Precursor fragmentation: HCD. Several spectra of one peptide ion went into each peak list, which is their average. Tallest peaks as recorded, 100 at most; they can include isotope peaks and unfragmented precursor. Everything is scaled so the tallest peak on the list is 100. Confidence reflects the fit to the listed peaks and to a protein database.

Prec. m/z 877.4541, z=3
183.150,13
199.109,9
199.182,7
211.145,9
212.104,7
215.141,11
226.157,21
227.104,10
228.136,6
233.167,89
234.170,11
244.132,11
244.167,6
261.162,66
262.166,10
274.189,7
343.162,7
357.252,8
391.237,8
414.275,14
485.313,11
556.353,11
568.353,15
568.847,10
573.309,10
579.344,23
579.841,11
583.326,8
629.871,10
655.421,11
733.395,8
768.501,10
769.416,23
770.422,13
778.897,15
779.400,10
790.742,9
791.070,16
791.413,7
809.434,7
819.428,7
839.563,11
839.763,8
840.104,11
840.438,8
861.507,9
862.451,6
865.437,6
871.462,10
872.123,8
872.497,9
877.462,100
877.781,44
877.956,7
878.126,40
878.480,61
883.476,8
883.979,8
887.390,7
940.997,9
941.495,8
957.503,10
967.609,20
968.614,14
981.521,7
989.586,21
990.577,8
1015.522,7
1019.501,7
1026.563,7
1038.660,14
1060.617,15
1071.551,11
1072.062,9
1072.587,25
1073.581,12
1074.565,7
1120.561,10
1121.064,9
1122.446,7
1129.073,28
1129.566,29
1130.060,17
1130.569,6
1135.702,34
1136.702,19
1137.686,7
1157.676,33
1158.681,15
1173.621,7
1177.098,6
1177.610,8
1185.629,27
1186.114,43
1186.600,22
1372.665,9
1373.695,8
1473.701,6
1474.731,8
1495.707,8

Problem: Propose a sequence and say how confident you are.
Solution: LFIDNFDKYTDTPAGAALVAAGPKL and a sodium ion in place of a proton (+21.982 Da), position not fixed by the fragments - almost certain

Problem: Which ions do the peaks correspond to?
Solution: precursor+++ = 877.462 | a2+ = 233.167 | b2+ = 261.162 | precursor+++ M+1 = 877.781 | b23++ = 1186.114 | precursor+++ M+2 = 878.126 | y13+ = 1135.702 | y22++ M+1 = 1129.566 | y22++ = 1129.073 | y23++ = 1185.629 | b23++ M+1 = 1186.600 | internal PK = 226.157 | y11+ = 967.609 | y13+ M+1 = 1136.702 | y22++ M+2 = 1130.060 | y23+++ M+1 = 791.070 | y13++ = 568.353 | y4+ = 414.275 | y11+ M+1 = 968.614 | y12+ = 1038.660 | y24+++ M+1 = 840.104 | y7+ = 655.421 | y5+ = 485.313 | y21++ = 1071.551 | a2+ M+1 = 234.170 | y6+ = 556.353 | y9+ = 839.563 | y13++ M+1 = 568.847 | precursor-H2O+++ = 871.462 | b2+ M+1 = 262.166 | y22-NH3++ = 1120.561 | y8+ = 768.501 | y18++ = 872.497 | y23+++ = 790.742 | y21++ M+1 = 1072.062 | y22-NH3++ M+1 = 1121.064 | y19++ = 940.997 | internal TP = 199.109 | y19++ M+1 = 941.495 | y3+ = 357.252 | y24+++ M+2 = 840.438 | y24+++ = 839.763 | b12+ = 1495.707 | y23+++ M+2 = 791.413 | internal IDN = 343.162 | b7+ = 887.390 | y22++ M+3 = 1130.569